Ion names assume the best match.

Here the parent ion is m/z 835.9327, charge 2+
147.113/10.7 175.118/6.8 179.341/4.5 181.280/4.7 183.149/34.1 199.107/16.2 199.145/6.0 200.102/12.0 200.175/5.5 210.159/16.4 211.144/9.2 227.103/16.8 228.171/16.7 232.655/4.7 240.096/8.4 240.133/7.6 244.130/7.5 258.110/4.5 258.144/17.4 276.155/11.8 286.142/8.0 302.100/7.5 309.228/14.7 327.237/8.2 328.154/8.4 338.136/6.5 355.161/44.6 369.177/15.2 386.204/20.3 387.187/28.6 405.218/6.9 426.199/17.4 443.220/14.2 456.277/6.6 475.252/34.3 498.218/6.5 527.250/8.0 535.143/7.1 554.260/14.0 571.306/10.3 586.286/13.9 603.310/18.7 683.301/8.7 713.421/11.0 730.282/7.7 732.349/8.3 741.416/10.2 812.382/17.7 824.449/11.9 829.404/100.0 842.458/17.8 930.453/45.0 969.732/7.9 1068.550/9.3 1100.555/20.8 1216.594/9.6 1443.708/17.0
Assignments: 147.113 y1 +K | 276.155 y2 +E | 475.252 y4 +AQ | 603.310 y5 +Q | 732.349 y6 +E | 829.404 y7 +P | 930.453 y8 +T | 1100.555 y10 +GI | 1443.708 y13 +VED | 228.171 b2 +KV | 327.237 b3 +V | 456.277 b4 +E | 571.306 b5 +D | 741.416 b7 +GI | 842.458 b8 +T | 1068.550 b10 +PE | 258.144 y2-18 | 386.204 y3-18 | 387.187 y3-17 | 586.286 y5-17 | 812.382 y7-17 | 210.159 b2-18 | 211.144 b2-17 | 309.228 b3-18 | 824.449 b8-18 | 200.175 a2 | 713.421 a7 | 199.107 int(TP) | 199.145 int(VV) | 200.102 int(QA) | 227.103 int(PE) | 240.096 int(EQ-18) | 258.110 int(EQ) | 286.142 int(DGI) | 302.100 int(EDG) | 355.161 int(PEQ) | 426.199 int(PEQA) | 554.260 int(PEQAQ) | 683.301 int(PEQAQE)
Interpretation: KVVEDGITPEQAQEK
Confidence: confident, 99%
Modifications: none; Chemical formula: C71H119N19O27; Error: -0.9 ppm; Intensity explained: 80%; Cleavages seen: 11 of 14; Source protein: Acyl-CoA-binding protein (MMYC01_206260, A0A175VYI1); Location: 64-78; Measured neutral mass: 1669.851 Da; Order not shown by the fragments: K1-V2, G6-I7, A12-Q13

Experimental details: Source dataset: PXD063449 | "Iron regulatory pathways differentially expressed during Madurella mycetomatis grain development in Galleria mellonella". This sample is of Madurella mycetomatis origin. Experimental condition: strain: MM55; material: mycelia; treatment: iron limitation; time: 7 days; medium: iron-deplete yeast nitrogen base with glucose and glutamine, pH 6.5; extract: SDS lysate, FASP tryptic digest. Proteolysis was carried out with trypsin. The measurements used Q Exactive as the mass spectrometer and HCD for fragmentation.